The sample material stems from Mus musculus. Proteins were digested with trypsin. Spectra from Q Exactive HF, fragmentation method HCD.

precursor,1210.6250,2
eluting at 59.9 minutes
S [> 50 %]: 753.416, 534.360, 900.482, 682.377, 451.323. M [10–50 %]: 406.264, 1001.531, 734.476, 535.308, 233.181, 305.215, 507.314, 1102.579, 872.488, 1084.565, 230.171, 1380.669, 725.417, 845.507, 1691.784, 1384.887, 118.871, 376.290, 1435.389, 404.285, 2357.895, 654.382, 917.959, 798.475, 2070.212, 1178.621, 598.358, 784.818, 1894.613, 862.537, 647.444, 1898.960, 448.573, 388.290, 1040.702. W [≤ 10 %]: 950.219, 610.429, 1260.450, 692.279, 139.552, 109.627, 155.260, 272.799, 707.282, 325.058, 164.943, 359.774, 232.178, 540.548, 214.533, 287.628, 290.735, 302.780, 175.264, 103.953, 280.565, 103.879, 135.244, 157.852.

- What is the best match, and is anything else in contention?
  [TMTpro]-TEFAFTTYDNQSIM[Oxidation]K[TMTpro] (99%)

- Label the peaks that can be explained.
  305.215 (whole tag), 406.264 (b1+), 451.323 (y1+), 507.314 (a2+), 534.360 (y2-CH4SO+), 535.308 (b2+), 598.358 (y2+), 647.444 (y3-CH4SO+), 654.382 (a3+), 682.377 (b3+), 725.417 (a4+), 734.476 (y4-CH4SO+), 753.416 (b4+), 798.475 (y4+), 862.537 (y5-CH4SO+), 872.488 (a5+), 900.482 (b5+), 1001.531 (b6+), 1084.565 (b7-H2O+), 1102.579 (b7+), 1178.621 (precursor-CH4SO++), 1380.669 (b9+), 1691.784 (b12-H2O+)

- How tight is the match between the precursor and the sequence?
  We calculate m/z 1210.6186, so the error is +5.3 ppm.

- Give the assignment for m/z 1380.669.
  m/z 1380.669 is identified as b9+, representing the first 9 residues (TEFAFTTYD), charge 1+.

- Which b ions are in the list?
  b1, b2, b3, b4, b5, b6, b7 and b9.

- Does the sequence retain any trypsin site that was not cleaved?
  Missed sites: 0.